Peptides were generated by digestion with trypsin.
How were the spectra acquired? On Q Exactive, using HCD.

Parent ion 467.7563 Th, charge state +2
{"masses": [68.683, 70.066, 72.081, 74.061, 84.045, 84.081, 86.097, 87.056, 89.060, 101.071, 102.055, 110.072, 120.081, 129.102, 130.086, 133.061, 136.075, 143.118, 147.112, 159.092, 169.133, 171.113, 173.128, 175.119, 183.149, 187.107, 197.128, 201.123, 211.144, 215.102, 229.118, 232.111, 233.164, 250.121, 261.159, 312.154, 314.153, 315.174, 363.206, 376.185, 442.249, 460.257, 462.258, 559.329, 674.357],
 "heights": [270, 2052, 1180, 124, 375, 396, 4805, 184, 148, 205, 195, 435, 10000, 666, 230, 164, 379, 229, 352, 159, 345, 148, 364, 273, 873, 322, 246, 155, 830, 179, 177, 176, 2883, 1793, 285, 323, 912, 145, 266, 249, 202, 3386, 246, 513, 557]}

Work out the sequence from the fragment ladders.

The uncharged mass of the precursor at m/z 467.7563 (2+) is 933.498 Da.

Stepping through the y ions from the C-terminus, beginning from water plus a proton (19.018):
y1 147.112: +128.094 = K
y2 250.121: +103.009 = C
y3 363.206: +113.085 = L/I
y4 460.257: +97.051 = P
y5 559.329: +99.072 = V
y6 674.357: +115.028 = D
Difference between MH+ and the last y ion: 260.15 = tentatively F + L/I, order unknown

The b ladder begins at 1.007 (a proton) and is read from the N-terminus:
b2 261.159: +260.152 = tentatively F + L/I, order unknown
b3 376.185: +115.026 = D

So far the sequence reads <260.152>DVPLCK, with masses in place of the unread parts. Each L may be isoleucine.

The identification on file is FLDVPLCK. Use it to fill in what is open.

260.152: FL, 260.152 by calculation
Its calculated mass is 933.499 Da, and the precursor gives 933.498.

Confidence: very high
Matched peaks: 120.081 (imm. F), 86.097 (imm. L/I), 460.257 (y4+), 233.164 (a2+), 70.066 (imm. P), 250.121 (y2+), 72.081 (imm. V), 314.153 (internal PLC), 183.149 (internal PL-CO), 211.144 (internal PL), 129.102 (y1-H2O+), 674.357 (y6+), 559.329 (y5+), 84.081 (imm. K-NH3), 147.112 (y1+), 169.133 (internal VP-CO), 312.154 (internal DVP), 187.107 (internal DV-CO), 261.159 (b2+), 363.206 (y3+), 376.185 (b3+), 197.128 (internal VP), 130.086 (y1-NH3+), 442.249 (y4-H2O+), 215.102 (internal DV), 229.118 (internal LD), 232.111 (y2-H2O+), 201.123 (internal LD-CO)